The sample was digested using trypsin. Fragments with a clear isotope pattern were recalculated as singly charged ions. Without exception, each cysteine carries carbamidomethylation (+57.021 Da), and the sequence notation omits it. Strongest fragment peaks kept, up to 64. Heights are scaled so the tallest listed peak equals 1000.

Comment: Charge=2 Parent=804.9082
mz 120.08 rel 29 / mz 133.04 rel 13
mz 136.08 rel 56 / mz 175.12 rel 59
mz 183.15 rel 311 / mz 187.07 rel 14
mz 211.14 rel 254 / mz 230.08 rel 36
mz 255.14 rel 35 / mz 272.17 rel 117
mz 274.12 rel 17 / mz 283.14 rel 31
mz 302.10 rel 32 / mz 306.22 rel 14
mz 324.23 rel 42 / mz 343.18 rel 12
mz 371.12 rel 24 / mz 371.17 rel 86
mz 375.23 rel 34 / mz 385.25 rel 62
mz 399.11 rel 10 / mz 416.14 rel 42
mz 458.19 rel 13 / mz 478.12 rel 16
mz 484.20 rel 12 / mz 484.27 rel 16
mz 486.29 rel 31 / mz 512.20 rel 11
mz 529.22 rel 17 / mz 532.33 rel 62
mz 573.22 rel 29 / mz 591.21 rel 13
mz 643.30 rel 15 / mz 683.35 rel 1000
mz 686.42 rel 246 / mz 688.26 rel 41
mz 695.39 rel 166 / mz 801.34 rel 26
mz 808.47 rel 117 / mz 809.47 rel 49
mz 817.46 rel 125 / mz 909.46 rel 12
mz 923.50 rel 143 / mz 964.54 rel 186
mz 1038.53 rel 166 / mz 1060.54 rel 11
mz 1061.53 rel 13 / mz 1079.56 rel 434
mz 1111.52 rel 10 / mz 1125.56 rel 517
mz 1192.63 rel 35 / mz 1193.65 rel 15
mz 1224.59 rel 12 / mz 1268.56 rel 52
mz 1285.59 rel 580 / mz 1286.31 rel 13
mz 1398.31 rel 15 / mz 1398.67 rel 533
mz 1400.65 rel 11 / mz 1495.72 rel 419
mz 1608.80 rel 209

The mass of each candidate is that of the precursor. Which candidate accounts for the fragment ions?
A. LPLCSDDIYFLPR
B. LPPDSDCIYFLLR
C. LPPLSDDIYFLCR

Pick A, LPLCSDDIYFLPR. Matched b and y ions per candidate: 16 for A, 4 for B and 4 for C.

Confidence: 0.99
Ion assignments: [(120.08, "F immonium"), (133.04, "C(cam) immonium"), (136.08, "Y immonium"), (175.12, "y1"), (183.15, "a2"), (211.14, "b2"), (255.14, "y2-NH3"), (272.17, "y2"), (274.12, "internal LC"), (306.22, "b3-H2O"), (324.23, "b3"), (371.17, "internal PLC"), (385.25, "y3"), (478.12, "internal CSDD"), (532.33, "y4"), (643.30, "y10^2"), (688.26, "internal PLCSDD"), (695.39, "y5"), (801.34, "b7"), (808.47, "y6"), (923.50, "y7"), (1038.53, "y8"), (1125.56, "y9"), (1268.56, "y10-NH3"), (1285.59, "y10"), (1398.67, "y11"), (1495.72, "y12"), (1608.80, "p")]